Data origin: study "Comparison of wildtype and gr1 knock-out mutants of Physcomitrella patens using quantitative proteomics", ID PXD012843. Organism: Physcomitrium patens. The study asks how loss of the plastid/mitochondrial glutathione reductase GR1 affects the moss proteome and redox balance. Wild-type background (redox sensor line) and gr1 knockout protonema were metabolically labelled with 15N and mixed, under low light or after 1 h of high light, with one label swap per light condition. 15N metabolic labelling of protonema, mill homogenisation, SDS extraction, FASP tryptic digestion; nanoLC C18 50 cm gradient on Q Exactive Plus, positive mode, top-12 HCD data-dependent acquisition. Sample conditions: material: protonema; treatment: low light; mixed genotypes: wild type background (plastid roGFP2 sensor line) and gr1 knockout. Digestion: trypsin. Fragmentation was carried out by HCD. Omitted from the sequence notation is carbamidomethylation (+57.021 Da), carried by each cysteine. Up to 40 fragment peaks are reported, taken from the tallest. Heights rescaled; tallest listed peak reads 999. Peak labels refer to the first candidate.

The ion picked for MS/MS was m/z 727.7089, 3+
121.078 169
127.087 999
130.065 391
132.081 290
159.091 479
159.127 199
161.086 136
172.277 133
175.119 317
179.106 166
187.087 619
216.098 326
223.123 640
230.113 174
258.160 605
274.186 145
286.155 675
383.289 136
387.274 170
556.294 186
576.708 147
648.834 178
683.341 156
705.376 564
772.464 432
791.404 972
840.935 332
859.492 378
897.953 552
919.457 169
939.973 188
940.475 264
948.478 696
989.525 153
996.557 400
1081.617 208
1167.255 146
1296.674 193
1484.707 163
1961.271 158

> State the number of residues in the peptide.
A total of 20 residues.

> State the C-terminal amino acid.
Arginine (R)

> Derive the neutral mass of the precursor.
The value is 2180.105 Da, the product of (m/z − 1.00728) and 3.

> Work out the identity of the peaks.
159.091 -> imm(W), 175.119 -> y1+, 216.098 -> internal TN, 230.113 -> internal QT, 258.160 -> a2+, 274.186 -> y2+, 286.155 -> b2+, 387.274 -> y3+, 556.294 -> y10++, 648.834 -> y12++, 705.376 -> y13++, 772.464 -> y7+, 791.404 -> y15++, 840.935 -> y16++, 859.492 -> y8+, 897.953 -> y17++, 939.973 -> y18-NH3++, 940.475 -> y18-NH3++ 13C, 948.478 -> y18++, 996.557 -> y9+, 1296.674 -> y12+

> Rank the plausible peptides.
VWTNVGDLGQDHSGQTVLVR
Reliability: 99%

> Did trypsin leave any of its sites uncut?
No site was missed.